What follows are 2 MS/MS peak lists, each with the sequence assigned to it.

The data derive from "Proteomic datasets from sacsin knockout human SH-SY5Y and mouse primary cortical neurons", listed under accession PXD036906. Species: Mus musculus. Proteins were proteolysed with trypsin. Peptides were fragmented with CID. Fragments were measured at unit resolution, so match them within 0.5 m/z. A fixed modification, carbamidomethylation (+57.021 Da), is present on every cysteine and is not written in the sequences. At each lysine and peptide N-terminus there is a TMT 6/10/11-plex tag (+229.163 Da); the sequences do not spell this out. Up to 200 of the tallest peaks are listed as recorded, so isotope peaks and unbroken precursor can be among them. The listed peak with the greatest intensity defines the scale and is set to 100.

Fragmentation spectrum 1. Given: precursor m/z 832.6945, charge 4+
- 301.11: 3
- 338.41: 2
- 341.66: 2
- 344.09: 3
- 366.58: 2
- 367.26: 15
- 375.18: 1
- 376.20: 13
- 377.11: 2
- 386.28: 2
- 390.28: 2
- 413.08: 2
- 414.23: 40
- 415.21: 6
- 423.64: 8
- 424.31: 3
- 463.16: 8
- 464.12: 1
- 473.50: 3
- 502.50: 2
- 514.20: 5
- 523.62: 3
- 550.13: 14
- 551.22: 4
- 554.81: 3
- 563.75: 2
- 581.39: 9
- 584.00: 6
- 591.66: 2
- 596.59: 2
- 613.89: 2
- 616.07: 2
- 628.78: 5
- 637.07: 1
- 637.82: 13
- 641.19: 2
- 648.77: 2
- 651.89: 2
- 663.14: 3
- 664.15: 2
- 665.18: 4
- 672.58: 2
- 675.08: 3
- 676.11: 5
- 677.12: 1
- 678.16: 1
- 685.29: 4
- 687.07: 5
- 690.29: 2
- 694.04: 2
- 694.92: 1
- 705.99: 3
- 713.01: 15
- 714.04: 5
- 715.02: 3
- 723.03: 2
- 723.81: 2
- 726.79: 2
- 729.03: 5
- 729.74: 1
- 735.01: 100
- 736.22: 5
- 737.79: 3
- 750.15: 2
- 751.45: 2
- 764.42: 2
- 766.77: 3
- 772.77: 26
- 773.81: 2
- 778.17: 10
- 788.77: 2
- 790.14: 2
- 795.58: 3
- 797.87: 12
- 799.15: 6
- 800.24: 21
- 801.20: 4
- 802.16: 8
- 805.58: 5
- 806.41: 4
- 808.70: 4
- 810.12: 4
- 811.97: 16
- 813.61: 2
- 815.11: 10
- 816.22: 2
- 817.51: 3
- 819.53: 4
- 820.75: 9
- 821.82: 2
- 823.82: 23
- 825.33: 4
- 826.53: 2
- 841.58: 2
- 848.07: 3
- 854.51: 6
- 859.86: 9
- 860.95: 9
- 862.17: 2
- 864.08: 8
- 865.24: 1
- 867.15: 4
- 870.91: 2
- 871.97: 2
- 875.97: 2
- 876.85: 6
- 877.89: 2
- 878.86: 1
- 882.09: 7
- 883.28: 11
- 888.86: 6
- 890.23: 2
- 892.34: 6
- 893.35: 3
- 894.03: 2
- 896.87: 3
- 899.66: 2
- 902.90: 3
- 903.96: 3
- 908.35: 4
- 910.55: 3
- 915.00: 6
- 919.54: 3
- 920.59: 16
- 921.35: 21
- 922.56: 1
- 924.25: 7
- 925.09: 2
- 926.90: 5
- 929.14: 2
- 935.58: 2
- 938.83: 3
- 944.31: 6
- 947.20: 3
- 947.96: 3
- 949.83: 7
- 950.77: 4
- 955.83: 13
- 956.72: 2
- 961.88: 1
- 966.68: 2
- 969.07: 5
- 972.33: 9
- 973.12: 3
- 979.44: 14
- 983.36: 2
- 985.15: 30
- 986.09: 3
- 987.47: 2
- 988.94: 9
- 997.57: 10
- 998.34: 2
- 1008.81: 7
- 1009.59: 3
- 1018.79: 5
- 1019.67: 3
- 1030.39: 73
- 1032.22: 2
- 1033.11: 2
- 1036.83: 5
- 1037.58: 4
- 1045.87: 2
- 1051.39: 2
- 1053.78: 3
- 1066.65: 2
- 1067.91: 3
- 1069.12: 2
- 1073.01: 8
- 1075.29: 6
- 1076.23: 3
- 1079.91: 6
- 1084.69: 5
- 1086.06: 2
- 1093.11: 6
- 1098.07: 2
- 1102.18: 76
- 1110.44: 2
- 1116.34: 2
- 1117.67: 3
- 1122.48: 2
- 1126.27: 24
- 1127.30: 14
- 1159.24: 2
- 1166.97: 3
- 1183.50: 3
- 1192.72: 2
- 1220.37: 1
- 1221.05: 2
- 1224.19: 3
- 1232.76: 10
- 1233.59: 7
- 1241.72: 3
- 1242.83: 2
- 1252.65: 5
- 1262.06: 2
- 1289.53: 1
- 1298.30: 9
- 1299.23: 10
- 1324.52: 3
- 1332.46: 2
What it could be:
1. NPSLPSKLDPFESSDPFSSSSISSK (fairly high, 90%)
Fragment annotation: y1 at 376.20, y3 at 550.13, y13^2 at 772.77, b14^2 at 979.44, y1 13C at 377.11, y3 13C at 551.22

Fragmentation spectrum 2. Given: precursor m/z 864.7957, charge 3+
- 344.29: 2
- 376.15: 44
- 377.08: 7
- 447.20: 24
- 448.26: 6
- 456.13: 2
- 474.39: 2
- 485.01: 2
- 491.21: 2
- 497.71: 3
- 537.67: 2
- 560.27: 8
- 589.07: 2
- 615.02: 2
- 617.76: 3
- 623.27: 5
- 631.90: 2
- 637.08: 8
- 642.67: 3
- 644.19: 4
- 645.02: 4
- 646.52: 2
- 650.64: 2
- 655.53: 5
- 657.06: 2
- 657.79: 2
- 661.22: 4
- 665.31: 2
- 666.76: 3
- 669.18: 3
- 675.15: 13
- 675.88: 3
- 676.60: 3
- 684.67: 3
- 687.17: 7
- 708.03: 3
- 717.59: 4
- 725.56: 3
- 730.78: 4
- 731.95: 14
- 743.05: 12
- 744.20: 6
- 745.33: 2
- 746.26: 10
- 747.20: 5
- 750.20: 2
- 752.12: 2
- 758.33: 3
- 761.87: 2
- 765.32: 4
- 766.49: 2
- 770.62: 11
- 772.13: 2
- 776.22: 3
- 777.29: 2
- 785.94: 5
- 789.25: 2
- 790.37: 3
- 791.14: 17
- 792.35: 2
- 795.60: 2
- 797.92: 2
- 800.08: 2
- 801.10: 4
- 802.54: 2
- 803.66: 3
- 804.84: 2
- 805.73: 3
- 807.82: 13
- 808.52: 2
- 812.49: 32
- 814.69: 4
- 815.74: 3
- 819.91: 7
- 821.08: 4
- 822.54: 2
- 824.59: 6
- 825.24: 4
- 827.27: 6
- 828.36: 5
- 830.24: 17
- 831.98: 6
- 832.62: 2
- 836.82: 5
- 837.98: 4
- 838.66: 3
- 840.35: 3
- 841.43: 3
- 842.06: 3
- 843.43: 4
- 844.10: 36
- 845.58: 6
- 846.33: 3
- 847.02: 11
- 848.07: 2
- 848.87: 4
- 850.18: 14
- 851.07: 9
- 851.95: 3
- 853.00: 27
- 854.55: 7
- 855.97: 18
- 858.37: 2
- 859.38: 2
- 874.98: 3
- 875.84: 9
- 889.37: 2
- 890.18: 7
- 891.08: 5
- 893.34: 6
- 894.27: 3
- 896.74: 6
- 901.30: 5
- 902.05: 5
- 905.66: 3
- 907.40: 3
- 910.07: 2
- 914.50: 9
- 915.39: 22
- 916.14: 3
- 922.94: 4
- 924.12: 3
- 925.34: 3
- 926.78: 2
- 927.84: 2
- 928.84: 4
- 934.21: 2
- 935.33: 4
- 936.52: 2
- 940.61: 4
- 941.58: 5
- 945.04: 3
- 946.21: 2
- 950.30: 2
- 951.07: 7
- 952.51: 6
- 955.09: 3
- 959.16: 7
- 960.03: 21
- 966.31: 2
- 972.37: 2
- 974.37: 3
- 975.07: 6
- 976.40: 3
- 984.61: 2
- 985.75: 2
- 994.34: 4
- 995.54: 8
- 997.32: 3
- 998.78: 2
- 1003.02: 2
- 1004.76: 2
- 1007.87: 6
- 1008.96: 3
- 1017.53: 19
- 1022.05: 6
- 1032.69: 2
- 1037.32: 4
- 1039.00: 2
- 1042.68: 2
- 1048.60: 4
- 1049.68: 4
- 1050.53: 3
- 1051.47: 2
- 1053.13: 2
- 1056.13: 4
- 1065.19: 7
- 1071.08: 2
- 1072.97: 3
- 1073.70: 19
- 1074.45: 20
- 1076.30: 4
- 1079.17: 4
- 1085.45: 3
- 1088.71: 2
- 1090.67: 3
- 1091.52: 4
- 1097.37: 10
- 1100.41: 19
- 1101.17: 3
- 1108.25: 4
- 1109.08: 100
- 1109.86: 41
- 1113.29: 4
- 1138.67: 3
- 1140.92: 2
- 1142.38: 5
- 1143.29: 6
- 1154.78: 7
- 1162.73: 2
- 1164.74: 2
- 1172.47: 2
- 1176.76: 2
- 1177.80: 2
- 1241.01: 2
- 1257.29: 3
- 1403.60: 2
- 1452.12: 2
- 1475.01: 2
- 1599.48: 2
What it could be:
1. NGSGVVFGQTSSTFTFADLAK (fairly high, 90%)
Fragment annotation: y1 at 376.15, y2 at 447.20, y3 at 560.27, y4 at 675.15, y5 at 746.26, y6 at 893.34, y7 at 994.34, b5 at 644.19, b15^2 at 850.18, b19^2 at 1073.70, b20^2 at 1109.08, b16-H2O^2 or b16-NH3^2 at 915.39, b20-H2O^2 or b20-NH3^2 at 1100.41, y1 13C at 377.08, y2 13C at 448.26, y5 13C at 747.20, y6 13C at 894.27